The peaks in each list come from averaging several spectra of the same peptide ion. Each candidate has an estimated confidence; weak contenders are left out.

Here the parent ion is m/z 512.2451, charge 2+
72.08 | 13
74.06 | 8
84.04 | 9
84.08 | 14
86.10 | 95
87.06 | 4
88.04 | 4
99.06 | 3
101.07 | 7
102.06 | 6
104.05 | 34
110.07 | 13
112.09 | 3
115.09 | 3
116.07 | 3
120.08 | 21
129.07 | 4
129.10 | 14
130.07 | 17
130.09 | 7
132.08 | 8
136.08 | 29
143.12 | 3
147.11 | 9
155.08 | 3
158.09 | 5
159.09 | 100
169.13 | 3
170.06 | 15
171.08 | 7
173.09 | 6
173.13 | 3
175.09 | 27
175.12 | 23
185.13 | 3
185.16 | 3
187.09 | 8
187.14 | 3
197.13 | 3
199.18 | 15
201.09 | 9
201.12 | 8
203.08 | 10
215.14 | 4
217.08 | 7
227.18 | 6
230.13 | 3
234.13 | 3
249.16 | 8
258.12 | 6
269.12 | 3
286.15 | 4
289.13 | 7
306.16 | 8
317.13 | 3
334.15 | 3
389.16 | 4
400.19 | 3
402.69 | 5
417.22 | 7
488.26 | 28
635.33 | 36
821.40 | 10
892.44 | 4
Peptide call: MAWFANQR - very strong, 99%
Molecular formula: C46H66N14O11S | Calculated mass: 1022.4756 Da | Backbone bonds with an ion: 6 of 7 | Protein match: Co-chaperone protein DjlA (djlA, P31680) | Residues: 41-48 | Species: Escherichia coli | Order taken from the database: N6-Q7
Interpreted peaks:
| m/z | ion |
|---|---|
| 175.12 | y1 |
| 417.22 | y3 |
| 488.26 | y4 |
| 635.33 | y5 |
| 821.40 | y6 |
| 892.44 | y7 |
| 203.08 | b2 |
| 389.16 | b3 |
| 158.09 | y1-NH3 |
| 286.15 | y2-NH3 |
| 400.19 | y3-NH3 |
| 402.69 | y6-NH3(2+) |
| 175.09 | a2 |
| 230.13 | int AW-CO |
| 258.12 | int AW |
| 306.16 | int WF-CO |
| 334.15 | int WF |
| 84.04 | Q-NH3 immonium |
| 87.06 | N immonium |
| 101.07 | Q immonium |
| 104.05 | M immonium |
| 112.09 | R-NH3 immonium |
| 120.08 | F immonium |
| 159.09 | W immonium |

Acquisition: Biological source: Escherichia coli. Fragmentation type: HCD.